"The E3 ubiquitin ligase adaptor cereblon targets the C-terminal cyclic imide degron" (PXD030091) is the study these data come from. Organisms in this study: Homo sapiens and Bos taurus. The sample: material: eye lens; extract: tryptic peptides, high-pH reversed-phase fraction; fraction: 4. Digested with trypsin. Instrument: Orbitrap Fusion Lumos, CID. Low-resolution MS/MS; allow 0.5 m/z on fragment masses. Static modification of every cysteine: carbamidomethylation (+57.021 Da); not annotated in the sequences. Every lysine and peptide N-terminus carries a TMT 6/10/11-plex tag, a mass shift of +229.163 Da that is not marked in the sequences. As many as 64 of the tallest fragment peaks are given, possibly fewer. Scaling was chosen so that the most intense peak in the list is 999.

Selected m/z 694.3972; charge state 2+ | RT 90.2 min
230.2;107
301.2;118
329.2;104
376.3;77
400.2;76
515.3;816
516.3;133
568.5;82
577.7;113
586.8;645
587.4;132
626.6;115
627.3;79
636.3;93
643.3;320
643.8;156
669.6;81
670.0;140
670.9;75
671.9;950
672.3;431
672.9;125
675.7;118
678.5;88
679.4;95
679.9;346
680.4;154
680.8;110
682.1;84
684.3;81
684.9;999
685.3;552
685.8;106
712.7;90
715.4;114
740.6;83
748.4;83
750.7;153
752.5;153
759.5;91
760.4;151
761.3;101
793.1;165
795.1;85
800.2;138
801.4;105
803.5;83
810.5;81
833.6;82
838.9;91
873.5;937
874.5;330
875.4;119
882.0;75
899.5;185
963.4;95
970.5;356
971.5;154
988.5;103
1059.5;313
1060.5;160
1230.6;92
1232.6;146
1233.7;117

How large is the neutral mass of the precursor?
1386.780 Da. Working: subtract the proton mass 1.00728 from the m/z, then multiply by 2.

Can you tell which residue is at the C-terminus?
R, that is, arginine.

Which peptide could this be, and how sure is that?
1. VADISLAAWGR (prob. 0.99)

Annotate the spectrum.
301.2 [a1], 329.2 [b1], 400.2 [b2], 515.3 [b3], 516.3 [b3 isotope], 685.3 [prec-H2O(2+)], 715.4 [b5], 760.4 [y7], 810.5 [b6-H2O], 873.5 [y8], 874.5 [y8 isotope], 899.5 [b7], 970.5 [b8], 971.5 [b8 isotope], 988.5 [y9], 1059.5 [y10], 1060.5 [y10 isotope]

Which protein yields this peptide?
Adenosylhomocysteinase (AHCY, Q3MHL4, Bos taurus), residues 9 to 19.

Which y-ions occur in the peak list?
y7, y8, y9 and y10.